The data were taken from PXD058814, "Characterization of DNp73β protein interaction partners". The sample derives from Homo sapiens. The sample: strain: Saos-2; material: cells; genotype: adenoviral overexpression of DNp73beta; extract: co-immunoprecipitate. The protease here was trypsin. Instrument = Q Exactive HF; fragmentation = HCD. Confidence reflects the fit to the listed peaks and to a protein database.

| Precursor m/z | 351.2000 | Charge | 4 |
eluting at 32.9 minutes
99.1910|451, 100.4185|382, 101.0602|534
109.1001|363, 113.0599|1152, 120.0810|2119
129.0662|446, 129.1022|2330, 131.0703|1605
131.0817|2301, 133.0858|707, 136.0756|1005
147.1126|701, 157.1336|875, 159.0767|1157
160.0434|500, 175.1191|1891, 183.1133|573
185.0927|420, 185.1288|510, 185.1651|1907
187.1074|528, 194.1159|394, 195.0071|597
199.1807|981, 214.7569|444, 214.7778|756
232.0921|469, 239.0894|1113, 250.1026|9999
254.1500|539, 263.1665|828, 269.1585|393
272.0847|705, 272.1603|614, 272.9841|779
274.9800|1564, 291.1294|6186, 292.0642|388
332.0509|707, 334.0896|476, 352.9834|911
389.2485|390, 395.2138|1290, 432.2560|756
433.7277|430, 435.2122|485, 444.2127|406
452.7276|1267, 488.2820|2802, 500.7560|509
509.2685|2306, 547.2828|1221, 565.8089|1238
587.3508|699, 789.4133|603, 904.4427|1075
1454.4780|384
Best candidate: ISALLDNKDKER (confidence 0.90)
PTMs: none; Precursor error: +6.1 ppm; Intensity explained: 21%; Backbone bonds with an ion: 7 of 11; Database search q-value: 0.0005; Protein match: Protein phosphatase 1 regulatory subunit 12B (PPP1R12B, O60237); Location: 477-488; Taxon: Homo sapiens; Precursor neutral mass: 1400.771 Da; Residues the ladder does not order: I1-A3, N7-K8, K10-E11
Annotation:
175.1191 y1+
432.2560 y3+
547.2828 y4+
789.4133 y6+
395.2138 y6++
904.4427 y7+
452.7276 y7++
509.2685 y8++
565.8089 y9++
272.1603 b3+
444.2127 y7-NH3++
500.7560 y8-NH3++
183.1133 b2-H2O+
254.1500 b3-H2O+